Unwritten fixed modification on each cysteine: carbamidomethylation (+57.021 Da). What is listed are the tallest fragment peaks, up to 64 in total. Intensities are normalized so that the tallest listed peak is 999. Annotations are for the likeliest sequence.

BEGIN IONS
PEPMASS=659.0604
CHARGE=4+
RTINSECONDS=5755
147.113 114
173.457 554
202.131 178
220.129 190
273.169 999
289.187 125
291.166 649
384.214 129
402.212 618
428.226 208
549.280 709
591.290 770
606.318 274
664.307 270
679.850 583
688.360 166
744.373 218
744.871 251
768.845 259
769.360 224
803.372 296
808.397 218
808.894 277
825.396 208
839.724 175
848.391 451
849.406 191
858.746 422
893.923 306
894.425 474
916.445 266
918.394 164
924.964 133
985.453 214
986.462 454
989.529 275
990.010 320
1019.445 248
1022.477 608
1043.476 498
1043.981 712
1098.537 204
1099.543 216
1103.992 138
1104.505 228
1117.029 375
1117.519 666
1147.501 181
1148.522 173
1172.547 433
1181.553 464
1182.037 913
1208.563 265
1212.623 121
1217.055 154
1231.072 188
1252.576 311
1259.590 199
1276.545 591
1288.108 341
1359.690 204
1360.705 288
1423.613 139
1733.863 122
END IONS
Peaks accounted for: 147.113 [y1]; 289.187 [y3]; 202.131 [z2]; 273.169 [z3]; 402.212 [z4]; 549.280 [z5]; 664.307 [z6]; 848.391 [z8]; 985.453 [z9]; 1098.537 [z10]; 606.318 [z11++]; 679.850 [z12++]; 744.373 [z13++]; 808.397 [z14++]; 916.445 [z16++]; 1022.477 [z18++]; 1172.547 [z20++]; 220.129 [c2]; 291.166 [c3]; 428.226 [c4]; 591.290 [c5]; 803.372 [c7]; 918.394 [c8]; 1019.445 [c9]; 1147.501 [c10]; 1276.545 [c11]; 1423.613 [c12]; 768.845 [c13++]; 825.396 [c14++]; 893.923 [c15++]; 1043.476 [c18++]; 1117.029 [c19++]; 1217.055 [c21++]; 1252.576 [c22++]; 849.406 [z8+H]; 986.462 [z9+H]; 1099.543 [z10+H]; 1212.623 [z11+H]; 1359.690 [z12+H]; 744.871 [z13++ 13C]; 808.894 [z14++ 13C]; 894.425 [c15++ 13C]; 1043.981 [c18++ 13C]
Best candidate: TTAHYDPDTQEFILHSPDFEAAK
Est. probability: 99%
Modifications: none
Formula: C118H169N29O40
Precursor error: +1.6 ppm
Matched intensity: 70%
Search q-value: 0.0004
Taxon: Mus musculus
Measured neutral mass: 2632.212 Da
Residues whose order the peaks leave open: D6-P7, S16-P17

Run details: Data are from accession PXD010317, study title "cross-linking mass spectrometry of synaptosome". The material is from Mus musculus. Experimental condition: run type: fraction series; strain: C57BL/6; material: cerebellum; extract: synaptosome fraction; treatment: DSSO cross-linking; fraction: SCX fraction 17. The protease used was trypsin. Tandem mass spectra were obtained on LTQ Orbitrap Elite by means of ETD fragmentation.